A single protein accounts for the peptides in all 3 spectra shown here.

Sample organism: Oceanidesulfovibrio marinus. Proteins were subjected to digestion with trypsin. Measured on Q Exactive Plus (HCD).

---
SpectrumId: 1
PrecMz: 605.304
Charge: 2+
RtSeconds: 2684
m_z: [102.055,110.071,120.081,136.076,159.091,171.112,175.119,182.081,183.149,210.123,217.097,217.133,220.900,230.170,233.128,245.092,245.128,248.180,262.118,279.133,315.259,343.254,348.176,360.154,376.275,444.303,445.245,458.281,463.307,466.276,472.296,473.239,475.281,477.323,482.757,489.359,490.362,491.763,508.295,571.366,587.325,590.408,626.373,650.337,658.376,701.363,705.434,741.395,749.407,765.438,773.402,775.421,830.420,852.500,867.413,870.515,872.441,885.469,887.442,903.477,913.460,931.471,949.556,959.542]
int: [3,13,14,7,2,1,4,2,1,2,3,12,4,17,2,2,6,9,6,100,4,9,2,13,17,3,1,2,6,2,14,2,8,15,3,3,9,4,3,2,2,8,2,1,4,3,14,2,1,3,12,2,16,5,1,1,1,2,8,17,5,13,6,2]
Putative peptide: (+229.16)-IEWDGTPY
Confidence: 0.99
Labelled peaks: imm. E (102.055), imm. Y (136.076), imm. W (159.091), y1 (182.081), tag ion (230.170), y2 (279.133), a1 (315.259), b1 (343.254), a2 (444.303), b2 (472.296), b3 (658.376), b4 (773.402), b5 (830.420), a6 (903.477), b6-18 (913.460), b6 (931.471)

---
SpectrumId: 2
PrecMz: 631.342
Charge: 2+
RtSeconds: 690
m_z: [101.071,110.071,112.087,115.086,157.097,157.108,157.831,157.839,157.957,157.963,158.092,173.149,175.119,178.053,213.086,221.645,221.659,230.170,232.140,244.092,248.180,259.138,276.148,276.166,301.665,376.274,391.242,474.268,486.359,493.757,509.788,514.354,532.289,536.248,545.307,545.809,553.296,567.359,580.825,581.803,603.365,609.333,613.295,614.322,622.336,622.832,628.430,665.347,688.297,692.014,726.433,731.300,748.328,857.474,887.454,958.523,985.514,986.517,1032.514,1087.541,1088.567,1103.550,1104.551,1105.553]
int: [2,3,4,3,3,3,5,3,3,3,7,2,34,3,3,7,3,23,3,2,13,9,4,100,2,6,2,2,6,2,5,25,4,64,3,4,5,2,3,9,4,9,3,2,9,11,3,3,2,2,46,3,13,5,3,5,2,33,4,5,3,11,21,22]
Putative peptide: VGK(+229.16)PDMETR
Confidence: 0.99
Labelled peaks: imm. R-17 (112.087), b2 (157.097), y1-18 (157.108), y1-17 (158.092), y1 (175.119), int PD (213.086), tag ion (230.170), y2-17 (259.138), y2 (276.166), a3 (486.359), b7(2+) (493.757), b3 (514.354), y4 (536.248), y7(2+) (553.296), y8(2+) (581.803), p-18(2+) (622.336), p-17(2+) (622.832), b5 (726.433), y6-17 (731.300), y6 (748.328), b6 (857.474), a7 (958.523), b7 (986.517), y7-17 (1088.567)

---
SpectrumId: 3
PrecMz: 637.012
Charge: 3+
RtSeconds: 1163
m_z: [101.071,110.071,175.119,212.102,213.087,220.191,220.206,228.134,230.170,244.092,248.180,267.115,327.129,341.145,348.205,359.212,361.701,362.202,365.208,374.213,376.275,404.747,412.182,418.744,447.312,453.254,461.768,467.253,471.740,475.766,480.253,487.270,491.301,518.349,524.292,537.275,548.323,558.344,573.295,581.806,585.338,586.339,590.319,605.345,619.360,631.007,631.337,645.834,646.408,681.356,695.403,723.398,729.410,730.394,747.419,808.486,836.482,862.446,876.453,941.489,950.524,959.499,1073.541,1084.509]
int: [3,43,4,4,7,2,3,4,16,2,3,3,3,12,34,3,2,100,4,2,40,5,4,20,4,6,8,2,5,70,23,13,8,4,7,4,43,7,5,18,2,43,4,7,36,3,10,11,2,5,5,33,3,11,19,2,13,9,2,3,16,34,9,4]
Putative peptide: (+229.16)-EQVHINPDQAGDK(+229.16)
Confidence: 0.99
Labelled peaks: imm. Q (101.071), imm. H (110.071), int NP (212.102), int PD (213.087), int QV (228.134), tag ion (230.170), int DQ (244.092), int NPD (327.129), int PDQ (341.145), b1 (359.212), b4(2+) (362.202), y5-18(2+) (365.208), y5(2+) (374.213), y1 (376.275), int PDQA (412.182), b5(2+) (418.744), b6-17(2+) (467.253), y7-17(2+) (471.740), b6(2+) (475.766), y7(2+) (480.253), b2 (487.270), y2 (491.301), b7(2+) (524.292), y8(2+) (537.275), y3 (548.323), a3 (558.344), b8-17(2+) (573.295), b8(2+) (581.806), b3 (586.339), y4 (619.360), p-18(3+) (631.007), p-17(3+) (631.337), b9(2+) (645.834), b10(2+) (681.356), a4 (695.403), b4 (723.398), y5-18 (729.410), y5-17 (730.394), y5 (747.419), a5 (808.486), b5 (836.482), y6 (862.446), y7-18 (941.489), b6 (950.524), y7 (959.499), y8 (1073.541)

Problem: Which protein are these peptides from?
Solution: Elongation factor P (efp, A0A6P1ZJR4).

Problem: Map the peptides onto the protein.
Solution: IEWDGTPY (13-20), VGKPDMETR (60-68), EQVHINPDQAGDK (89-101).

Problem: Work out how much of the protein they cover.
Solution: Coverage = 30/188 residues = 16%.